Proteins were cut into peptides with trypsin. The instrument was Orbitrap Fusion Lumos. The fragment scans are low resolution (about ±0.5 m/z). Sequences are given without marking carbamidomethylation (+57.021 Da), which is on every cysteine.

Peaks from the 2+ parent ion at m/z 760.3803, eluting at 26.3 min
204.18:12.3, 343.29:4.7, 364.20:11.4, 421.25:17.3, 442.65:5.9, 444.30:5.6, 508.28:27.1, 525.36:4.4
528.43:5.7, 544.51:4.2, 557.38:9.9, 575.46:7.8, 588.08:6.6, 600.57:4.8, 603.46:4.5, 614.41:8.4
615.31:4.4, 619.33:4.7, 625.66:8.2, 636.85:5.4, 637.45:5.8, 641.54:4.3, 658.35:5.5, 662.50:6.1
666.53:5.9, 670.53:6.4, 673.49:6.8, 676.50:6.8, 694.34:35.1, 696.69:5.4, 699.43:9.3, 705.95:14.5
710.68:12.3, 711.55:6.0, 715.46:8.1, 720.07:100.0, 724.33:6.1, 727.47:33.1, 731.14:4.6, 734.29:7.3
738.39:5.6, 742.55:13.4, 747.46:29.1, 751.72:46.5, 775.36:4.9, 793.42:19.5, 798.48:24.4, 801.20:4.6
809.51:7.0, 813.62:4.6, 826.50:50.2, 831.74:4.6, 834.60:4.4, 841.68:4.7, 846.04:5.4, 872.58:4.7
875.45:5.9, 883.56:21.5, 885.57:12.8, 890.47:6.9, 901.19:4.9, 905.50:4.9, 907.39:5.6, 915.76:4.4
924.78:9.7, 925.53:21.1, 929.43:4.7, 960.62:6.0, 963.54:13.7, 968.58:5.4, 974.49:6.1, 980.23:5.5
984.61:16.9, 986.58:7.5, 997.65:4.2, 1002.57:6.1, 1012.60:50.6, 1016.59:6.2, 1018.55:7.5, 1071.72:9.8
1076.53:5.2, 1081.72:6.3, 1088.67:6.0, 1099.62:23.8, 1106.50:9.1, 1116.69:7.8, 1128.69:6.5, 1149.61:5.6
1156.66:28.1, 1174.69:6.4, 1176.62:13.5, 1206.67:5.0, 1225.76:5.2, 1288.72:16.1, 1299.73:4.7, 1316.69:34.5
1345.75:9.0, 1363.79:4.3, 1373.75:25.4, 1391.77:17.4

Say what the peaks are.
204.18: y2, 364.20: y3, 421.25: y4, 508.28: y5, 637.45: y6, 694.34: y7, 793.42: y8, 963.54: y10, 1076.53: y11, 1363.79: y14, 343.29: b3, 444.30: b4, 557.38: b5, 614.41: b6, 727.47: b7, 826.50: b8, 883.56: b9, 1012.60: b10, 1099.62: b11, 1156.66: b12, 1316.69: b13, 1373.75: b14, 619.33: y6-H2O, 775.36: y8-H2O, 809.51: b8-NH3, 1081.72: b11-H2O, 1299.73: b13-NH3, 699.43: a7, 984.61: a10, 1128.69: a12, 1288.72: y13-H2O or a13, 1345.75: a14 or y14-H2O, 751.72: p-H2O++, 615.31: b6 iso1

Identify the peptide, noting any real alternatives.
* RGETLGLVGESGCGK	99%

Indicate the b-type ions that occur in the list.
b3, b4, b5, b6, b7, b8, b9, b10, b11, b12, b13 and b14.

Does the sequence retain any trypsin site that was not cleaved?
Missed sites: 1, after R1.